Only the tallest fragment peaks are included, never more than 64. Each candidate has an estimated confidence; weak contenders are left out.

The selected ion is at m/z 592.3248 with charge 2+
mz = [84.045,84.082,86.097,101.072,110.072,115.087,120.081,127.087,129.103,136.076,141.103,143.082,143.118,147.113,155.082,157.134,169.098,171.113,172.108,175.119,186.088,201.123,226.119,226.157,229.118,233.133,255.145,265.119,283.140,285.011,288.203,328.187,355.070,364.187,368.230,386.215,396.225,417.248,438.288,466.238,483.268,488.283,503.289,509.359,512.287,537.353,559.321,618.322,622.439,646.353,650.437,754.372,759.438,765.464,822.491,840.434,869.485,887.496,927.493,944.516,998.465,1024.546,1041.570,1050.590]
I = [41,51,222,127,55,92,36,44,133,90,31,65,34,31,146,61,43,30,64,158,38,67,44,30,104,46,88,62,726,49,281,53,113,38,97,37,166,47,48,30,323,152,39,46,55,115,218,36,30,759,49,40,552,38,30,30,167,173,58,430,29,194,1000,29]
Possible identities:
1. AAPGQLSAAEIR - 0.99
Formula: C50H86N16O17
Calculated monoisotopic mass: 1182.6357 Da
Mass error: -0.5 ppm
Matched intensity: 73%
Protein match: Pentafunctional AROM polypeptide (SMACR_02366, A0A8S8ZL03)
Organism: Sordaria macrospora
Precursor neutral mass: 1182.635 Da
Residues whose order the peaks leave open: none
Assigned peaks:
84.05 → immonium E-H2O
86.10 → immonium L/I
101.07 → immonium Q
115.09 → a2
127.09 → internal PG-CO
141.10 → internal AP-CO
143.08 → b2
155.08 → internal PG
169.10 → internal AP
175.12 → y1
186.09 → internal GQ
201.12 → internal LS
226.12 → internal APG
283.14 → internal PGQ
288.20 → y2
396.23 → internal PGQL
417.25 → y3
488.28 → y4
512.29 → y10-H2O^2+
559.32 → y5
646.35 → y6
759.44 → y7
869.49 → y8-H2O
887.50 → y8
927.49 → y9-NH3
944.52 → y9
1024.55 → y10-NH3
1041.57 → y10

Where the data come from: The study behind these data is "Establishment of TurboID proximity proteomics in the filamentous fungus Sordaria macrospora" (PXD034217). The sample was obtained from Sordaria macrospora. Sample conditions: material: mycelium; medium: Sordaria Westergaard's medium with 50 nM biotin and 40 mg/L arginine; time: 4 days growth; treatment: biotin boost 10 µM, 30 min; extract: biotin affinity purification (Strep-Tactin). Digested with trypsin. Measured on Q Exactive HF. Charge deconvolution was applied to those fragments whose charge was readable.